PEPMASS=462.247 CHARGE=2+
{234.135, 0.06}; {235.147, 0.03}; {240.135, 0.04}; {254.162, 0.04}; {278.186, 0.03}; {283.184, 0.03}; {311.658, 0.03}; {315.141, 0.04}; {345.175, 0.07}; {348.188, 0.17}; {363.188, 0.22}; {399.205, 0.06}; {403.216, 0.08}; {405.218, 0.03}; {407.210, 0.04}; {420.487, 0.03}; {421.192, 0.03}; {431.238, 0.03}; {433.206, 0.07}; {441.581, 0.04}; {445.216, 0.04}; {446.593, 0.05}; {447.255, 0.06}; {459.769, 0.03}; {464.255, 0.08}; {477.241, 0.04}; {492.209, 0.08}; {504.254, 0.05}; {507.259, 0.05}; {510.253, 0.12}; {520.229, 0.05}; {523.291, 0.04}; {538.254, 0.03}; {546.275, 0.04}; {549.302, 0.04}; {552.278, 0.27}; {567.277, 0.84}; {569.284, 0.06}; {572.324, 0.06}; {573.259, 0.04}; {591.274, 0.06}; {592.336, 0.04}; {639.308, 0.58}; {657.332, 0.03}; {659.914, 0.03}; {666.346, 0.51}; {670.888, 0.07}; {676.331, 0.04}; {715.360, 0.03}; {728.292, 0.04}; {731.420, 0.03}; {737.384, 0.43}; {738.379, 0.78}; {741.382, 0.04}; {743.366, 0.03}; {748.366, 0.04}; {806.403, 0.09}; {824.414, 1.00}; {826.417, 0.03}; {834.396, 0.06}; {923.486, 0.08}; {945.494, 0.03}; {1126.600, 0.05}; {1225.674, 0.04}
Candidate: VSAVGFESK
Confidence: confident
Also possible: none
Formula: C41H66N10O14 | Theoretical neutral mass: 922.4760 Da | Share of listed intensity explained: 47% | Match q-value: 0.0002 | Taxon: Flavobacterium johnsoniae | Neutral mass: 922.479 Da | Order taken from the database: E7-K9
Peak annotations: 240.135 -> b3-H2O, 345.175 -> y3-H2O, 363.188 -> y3, 433.206 -> int. VGFE, 510.253 -> y4, 567.277 -> y5, 666.346 -> y6, 737.384 -> y7, 806.403 -> y8-H2O, 824.414 -> y8, 923.486 -> precursor
Likely interfering peptide: SVVSGFSGGK, charge 2, m/z 462.74; its peaks: 348.188 -> y4, 552.278 -> y6, 639.308 -> y7, 738.379 -> y8

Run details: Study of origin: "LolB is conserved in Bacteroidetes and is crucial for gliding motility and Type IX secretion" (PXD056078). Derived from Flavobacterium johnsoniae. The sample was digested using trypsin. MS instrument: timsTOF Pro.